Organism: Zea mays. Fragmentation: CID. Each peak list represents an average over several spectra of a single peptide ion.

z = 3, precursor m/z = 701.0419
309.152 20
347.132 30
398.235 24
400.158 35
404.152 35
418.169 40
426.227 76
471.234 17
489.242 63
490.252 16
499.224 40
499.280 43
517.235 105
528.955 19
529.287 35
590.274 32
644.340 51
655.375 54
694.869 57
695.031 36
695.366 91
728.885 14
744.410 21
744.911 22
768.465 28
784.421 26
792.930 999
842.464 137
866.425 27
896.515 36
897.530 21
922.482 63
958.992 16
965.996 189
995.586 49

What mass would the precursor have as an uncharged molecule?
Neutral mass = 3 × (m/z − 1.00728) = 2100.104 Da.

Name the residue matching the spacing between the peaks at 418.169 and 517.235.
Here the gap is 99.066, a match for valine (V) with its residue mass of 99.068.

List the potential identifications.
GISC(cam)VPVTYEVQLRPTPGK (0.99)

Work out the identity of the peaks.
499.280 -> y5+, 655.375 -> y6+, 768.465 -> y7+, 896.515 -> y8+, 995.586 -> y9+, 644.340 -> y11++, 694.869 -> y12++, 744.410 -> y13++, 792.930 -> y14++, 842.464 -> y15++, 922.482 -> y16++, 965.996 -> y17++, 418.169 -> b4+, 517.235 -> b5+, 784.421 -> y14-NH3++, 400.158 -> b4-H2O+, 499.224 -> b5-H2O+, 489.242 -> a5+, 695.031 -> prec-H2O+++, 695.366 -> prec-NH3+++, 347.132 -> internal-SC(cam)V, 590.274 -> internal-PVTYE, 490.252 -> a5+ 13C, 744.911 -> y13++ 13C, 897.530 -> y8+ 13C

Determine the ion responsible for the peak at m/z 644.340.
m/z 644.340 is y11++: the last 11 residues (YEVQLRPTPGK), charge 2+.

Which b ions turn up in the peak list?
b4 and b5.